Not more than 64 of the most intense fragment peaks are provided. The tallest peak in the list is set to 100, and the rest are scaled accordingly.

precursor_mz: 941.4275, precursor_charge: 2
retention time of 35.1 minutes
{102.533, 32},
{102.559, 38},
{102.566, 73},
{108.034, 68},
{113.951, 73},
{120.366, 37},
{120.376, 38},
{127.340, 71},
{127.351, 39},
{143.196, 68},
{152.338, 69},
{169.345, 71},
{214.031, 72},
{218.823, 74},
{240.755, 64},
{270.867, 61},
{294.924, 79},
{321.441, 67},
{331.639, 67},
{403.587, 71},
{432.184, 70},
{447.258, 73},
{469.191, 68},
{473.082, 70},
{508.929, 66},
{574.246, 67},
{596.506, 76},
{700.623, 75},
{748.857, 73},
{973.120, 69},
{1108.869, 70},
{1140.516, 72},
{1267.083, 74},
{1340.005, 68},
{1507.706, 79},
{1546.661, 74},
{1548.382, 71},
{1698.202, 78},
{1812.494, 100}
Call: QEEEPQDDTASTSKTSK at M+1 (about even, 50%)
Precursor neutral mass: 1880.840 Da (M+1 peak)
Explained peaks: 1140.52 y11; 1546.66 b14

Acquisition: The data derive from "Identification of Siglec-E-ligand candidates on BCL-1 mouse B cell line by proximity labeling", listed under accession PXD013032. The sample comes from Mus musculus. The sample: strain: BCL-1; material: B cell line cells; treatment: TREM1-Fc negative control bait; extract: streptavidin-enriched biotinylated proteins; fraction: gel area 5. The proteins had been digested by trypsin. Tandem mass spectra were obtained on Orbitrap Fusion by means of HCD fragmentation.